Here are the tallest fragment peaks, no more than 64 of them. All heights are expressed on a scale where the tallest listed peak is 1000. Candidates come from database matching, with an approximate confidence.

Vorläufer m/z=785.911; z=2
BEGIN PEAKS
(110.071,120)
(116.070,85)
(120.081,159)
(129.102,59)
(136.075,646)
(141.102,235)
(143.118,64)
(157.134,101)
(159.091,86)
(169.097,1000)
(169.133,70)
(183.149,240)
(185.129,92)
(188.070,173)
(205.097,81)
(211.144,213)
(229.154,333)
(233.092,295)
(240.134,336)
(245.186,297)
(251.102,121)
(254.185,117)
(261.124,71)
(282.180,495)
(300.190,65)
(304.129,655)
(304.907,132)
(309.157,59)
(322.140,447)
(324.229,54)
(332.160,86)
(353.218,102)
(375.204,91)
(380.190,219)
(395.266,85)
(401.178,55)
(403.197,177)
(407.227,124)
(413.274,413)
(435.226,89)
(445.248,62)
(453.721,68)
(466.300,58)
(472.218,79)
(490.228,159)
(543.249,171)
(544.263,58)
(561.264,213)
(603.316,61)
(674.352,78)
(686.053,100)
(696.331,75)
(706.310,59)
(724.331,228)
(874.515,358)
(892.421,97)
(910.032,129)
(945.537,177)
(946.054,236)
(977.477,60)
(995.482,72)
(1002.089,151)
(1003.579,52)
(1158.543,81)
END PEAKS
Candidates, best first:
- YSALPAAYSAYPAIL (prob. 0.99)
Formula: C76H111N15O21
Theoretical neutral mass: 1569.8079 Da
Share of listed intensity explained: 45%
Cleavages seen: 8 of 14
From protein: Uncharacterized protein (HERILL_LOCUS5717, A0A7R8YRC1)
Position in protein: 75-89
Taxon: Hermetia illucens
Peaks accounted for: 136.08 imm(Y), 233.09 b2-H2O, 240.13 int PAA, 245.19 y2, 251.10 b2, 282.18 int ALP, 304.13 b3-H2O, 322.14 b3, 332.16 int AYP, 353.22 int ALPA, 395.27 y4-H2O, 403.20 int PAAY, 407.23 a4, 413.27 y4, 435.23 b4, 490.23 int PAAYS, 561.26 int PAAYSA, 603.32 b6, 674.35 b7, 977.48 b10-H2O, 995.48 b10, 1158.54 b11

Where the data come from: Sample organism: Hermetia illucens. The study looks for antimicrobial peptides that black soldier fly larvae make when challenged with the sulfate-reducing bacterium Desulfovibrio vulgaris. Fifth-instar larvae injected with D. vulgaris were compared with untreated control larvae by peptidomics, and upregulated peptides were screened as antimicrobial candidates. Sample details: material: whole larvae; time: fifth-instar larvae, 24 h after challenge; treatment: untreated control; extract: 8 M urea lysate, ultrafiltration filtrate (peptides). There was no protease digestion in this experiment. Fragmentation: HCD; instrument: Q Exactive HF-X.